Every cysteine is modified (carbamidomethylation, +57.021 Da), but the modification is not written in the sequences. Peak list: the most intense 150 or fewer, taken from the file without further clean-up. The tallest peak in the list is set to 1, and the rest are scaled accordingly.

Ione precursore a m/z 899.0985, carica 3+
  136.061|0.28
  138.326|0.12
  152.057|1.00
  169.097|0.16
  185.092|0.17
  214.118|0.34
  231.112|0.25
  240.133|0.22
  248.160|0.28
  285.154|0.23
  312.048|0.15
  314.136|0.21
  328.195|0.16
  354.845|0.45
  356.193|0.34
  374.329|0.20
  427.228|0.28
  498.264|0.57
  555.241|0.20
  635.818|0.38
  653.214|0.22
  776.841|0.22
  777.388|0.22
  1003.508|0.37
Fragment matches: 248.160 (y2); 1003.508 (y9); 776.841 (y14++); 214.118 (b3); 285.154 (b4); 356.193 (b5); 427.228 (b6); 498.264 (b7); 635.818 (y12-H3PO4++); 328.195 (a5); 169.097 (internal AP); 185.092 (internal PS); 240.133 (internal AAP)
First choice: AAAAAAAATM(+15.99)ALAAPSS(+79.97)PTPESPTMLTK (50%); alternatively AAAAAAAATM(+15.99)ALAAPSSPT(+79.97)PESPTMLTK (25%); alternatively AAAAAAAATM(+15.99)ALAAPS(+79.97)SPTPESPTMLTK (10%); alternatively another sequence or form (15%)
Source protein: Inner centromere protein (INCENP, Q9NQS7)
Location: 127-154
Protein's organism: Homo sapiens
Neutral mass: 2694.274 Da

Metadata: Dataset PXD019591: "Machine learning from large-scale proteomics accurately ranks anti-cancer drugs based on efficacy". The material is from Homo sapiens. Proteolysis: trypsin. Note that the instrument was Q Exactive Plus.